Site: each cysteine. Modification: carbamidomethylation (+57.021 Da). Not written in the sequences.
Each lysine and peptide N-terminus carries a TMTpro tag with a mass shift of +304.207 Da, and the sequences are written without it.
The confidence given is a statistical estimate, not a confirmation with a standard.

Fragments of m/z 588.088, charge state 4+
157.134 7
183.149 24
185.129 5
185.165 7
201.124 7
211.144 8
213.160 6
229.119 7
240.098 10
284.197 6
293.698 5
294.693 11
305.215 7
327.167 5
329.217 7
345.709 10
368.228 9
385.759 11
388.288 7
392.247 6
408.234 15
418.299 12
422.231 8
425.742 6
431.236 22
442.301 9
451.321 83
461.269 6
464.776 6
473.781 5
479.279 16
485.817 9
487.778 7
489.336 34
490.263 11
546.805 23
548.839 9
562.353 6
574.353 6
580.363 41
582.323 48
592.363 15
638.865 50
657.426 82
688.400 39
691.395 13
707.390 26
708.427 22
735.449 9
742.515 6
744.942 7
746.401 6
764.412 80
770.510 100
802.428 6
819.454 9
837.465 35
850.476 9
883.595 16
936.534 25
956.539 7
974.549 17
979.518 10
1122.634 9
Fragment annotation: 451.321 is y1, 294.693 is y2(2+), 735.449 is y3, 368.228 is y3(2+), 850.476 is y4, 425.742 is y4(2+), 979.518 is y5, 490.263 is y5(2+), 546.805 is y6(2+), 582.323 is y7(2+), 638.865 is y8(2+), 688.400 is y9(2+), 744.942 is y10(2+), 392.247 is b1, 479.279 is b2, 592.363 is b3, 707.390 is b4, 764.412 is b5, 974.549 is b7, 461.269 is b2-H2O, 574.353 is b3-H2O, 746.401 is b5-H2O, 956.539 is b7-H2O, 157.134 is internal-LA-CO, 183.149 is internal-PI-CO, 185.129 is internal-LA, 185.165 is internal-IV-CO, 201.124 is internal-SL, 211.144 is internal-PI, 213.160 is internal-IV, 229.119 is internal-LD, 284.197 is internal-VLA, 305.215 is whole tag
Possible identities:
1. SSLDGPIVLAIEDFHK (99%)
PTMs: only the fixed ones | Theoretical neutral mass: 2348.3237 Da | Share of listed intensity explained: 51% | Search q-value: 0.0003 | Measured neutral mass: 2348.323 Da | Order not fixed by the main ion series: none

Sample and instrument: Sample: Mus musculus. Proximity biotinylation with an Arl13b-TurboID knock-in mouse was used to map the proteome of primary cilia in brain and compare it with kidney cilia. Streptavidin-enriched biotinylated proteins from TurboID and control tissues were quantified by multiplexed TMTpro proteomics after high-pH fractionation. Sample details: extract: streptavidin-enriched biotinylated proteins; fraction: fraction 7. Digestion enzyme: trypsin. How were the ions fragmented? By HCD.